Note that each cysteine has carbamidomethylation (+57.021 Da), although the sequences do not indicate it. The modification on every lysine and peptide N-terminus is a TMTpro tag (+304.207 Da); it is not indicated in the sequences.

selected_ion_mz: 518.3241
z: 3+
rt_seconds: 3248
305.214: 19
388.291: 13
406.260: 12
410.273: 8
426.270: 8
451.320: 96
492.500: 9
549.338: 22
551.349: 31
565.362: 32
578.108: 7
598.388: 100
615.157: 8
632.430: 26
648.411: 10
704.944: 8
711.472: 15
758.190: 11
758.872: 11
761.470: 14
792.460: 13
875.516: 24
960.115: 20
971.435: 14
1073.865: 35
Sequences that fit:
- TLIENLNK - 99%
Precursor mass error: +1.5 ppm
Bonds covered: 6 of 7
Residues whose order the peaks leave open: none
Fragment assignments: 305.214 = whole tag, 406.260 = b1+, 451.320 = y1+, 565.362 = y2+, 632.430 = b3+, 761.470 = b4+, 875.516 = b5+

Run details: Sampled organism(s): Homo sapiens. Sample conditions: run type: fraction series; extract: whole proteome (no phospho-enrichment); tmt channels: vehicle (DMSO) or ALK inhibitor (AL1), monoculture or coculture with fibroblasts, 4 replicates each; fraction: 20. The sample was digested using trypsin. The instrument was Q Exactive.